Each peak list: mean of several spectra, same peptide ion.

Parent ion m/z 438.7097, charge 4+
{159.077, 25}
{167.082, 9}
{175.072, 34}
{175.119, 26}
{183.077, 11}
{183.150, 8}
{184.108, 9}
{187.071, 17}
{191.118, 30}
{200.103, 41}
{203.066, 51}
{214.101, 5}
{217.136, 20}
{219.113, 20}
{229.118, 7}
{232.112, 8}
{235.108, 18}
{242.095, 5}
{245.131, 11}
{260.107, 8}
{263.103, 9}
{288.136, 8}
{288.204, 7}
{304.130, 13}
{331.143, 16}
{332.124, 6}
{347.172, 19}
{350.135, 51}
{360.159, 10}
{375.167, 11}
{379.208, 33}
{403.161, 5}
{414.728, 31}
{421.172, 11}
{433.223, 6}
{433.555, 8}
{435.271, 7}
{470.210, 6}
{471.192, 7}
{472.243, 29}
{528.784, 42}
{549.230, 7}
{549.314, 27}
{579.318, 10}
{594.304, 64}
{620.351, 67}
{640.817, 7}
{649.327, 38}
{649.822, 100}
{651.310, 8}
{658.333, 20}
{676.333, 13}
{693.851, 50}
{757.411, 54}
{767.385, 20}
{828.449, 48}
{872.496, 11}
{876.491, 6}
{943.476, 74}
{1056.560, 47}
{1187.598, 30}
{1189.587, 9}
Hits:
  SDFAQM[Oxidation]LDAHANFLR, 99%
Mods: oxidation on M6; Formula: C76H114N22O24S; Monoisotopic mass: 1750.8097 Da; Matched intensity: 60%; Protein: Peptidoglycan-associated lipoprotein (pal, P0A912); Position in protein: 82-96; Organism: Escherichia coli; Order taken from the database: S1-D2
Marked peaks: {"internal-DA-CO": 159.077, "a2": 175.072, "y1": 175.119, "internal-DA": 187.071, "internal-FA-CO": 191.118, "internal-AQ": 200.103, "b2": 203.066, "internal-FA": 219.113, "internal-LD": 229.118, "internal-DF-CO": 235.108, "internal-DF": 263.103, "y2": 288.204, "b3-H2O": 332.124, "internal-FAQ": 347.172, "b3": 350.135, "y6(2+)": 379.208, "b4-H2O": 403.161, "y7(2+)": 414.728, "b4": 421.172, "y3": 435.271, "internal-HANF": 470.210, "y8(2+)": 472.243, "y9(2+)": 528.784, "b5": 549.230, "y4": 549.314, "y5": 620.351, "y6": 757.411, "y7": 828.449, "y8": 943.476, "y9": 1056.560}

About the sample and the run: The sample is from Escherichia coli. Tandem mass spectra were obtained by HCD.